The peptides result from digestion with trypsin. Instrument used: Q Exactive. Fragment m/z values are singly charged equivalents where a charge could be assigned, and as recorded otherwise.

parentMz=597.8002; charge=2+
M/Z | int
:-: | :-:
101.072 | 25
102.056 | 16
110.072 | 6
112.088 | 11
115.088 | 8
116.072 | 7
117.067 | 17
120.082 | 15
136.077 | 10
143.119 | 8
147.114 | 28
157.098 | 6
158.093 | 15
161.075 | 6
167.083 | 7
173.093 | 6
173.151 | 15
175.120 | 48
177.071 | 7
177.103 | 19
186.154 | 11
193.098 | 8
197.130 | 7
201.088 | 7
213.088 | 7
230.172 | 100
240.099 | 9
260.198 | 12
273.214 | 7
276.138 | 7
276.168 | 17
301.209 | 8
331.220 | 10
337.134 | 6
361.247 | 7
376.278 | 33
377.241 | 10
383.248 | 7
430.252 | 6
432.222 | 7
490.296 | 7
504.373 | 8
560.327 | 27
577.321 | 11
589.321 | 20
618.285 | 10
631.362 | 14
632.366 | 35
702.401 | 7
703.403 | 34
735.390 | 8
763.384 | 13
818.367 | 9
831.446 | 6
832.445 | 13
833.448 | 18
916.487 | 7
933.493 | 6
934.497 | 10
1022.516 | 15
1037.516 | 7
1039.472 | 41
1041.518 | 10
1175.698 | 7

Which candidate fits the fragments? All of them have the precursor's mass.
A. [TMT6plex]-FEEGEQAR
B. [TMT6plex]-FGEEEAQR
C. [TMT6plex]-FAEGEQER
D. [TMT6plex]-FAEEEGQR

Which one? C, [TMT6plex]-FAEGEQER. The counts of b and y ions that match are 3 for A, 3 for B, 7 for C and 5 for D.

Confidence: 90%
Fragment ions:
101.07: Q immonium
102.06: E immonium
112.09: R-NH3 immonium
120.08: F immonium
158.09: y1-NH3+
175.12: y1+
230.17: tag ion
377.24: b1+
432.22: y3+
577.32: b3+
618.29: y5+
735.39: a5+
763.38: b5+
818.37: y7+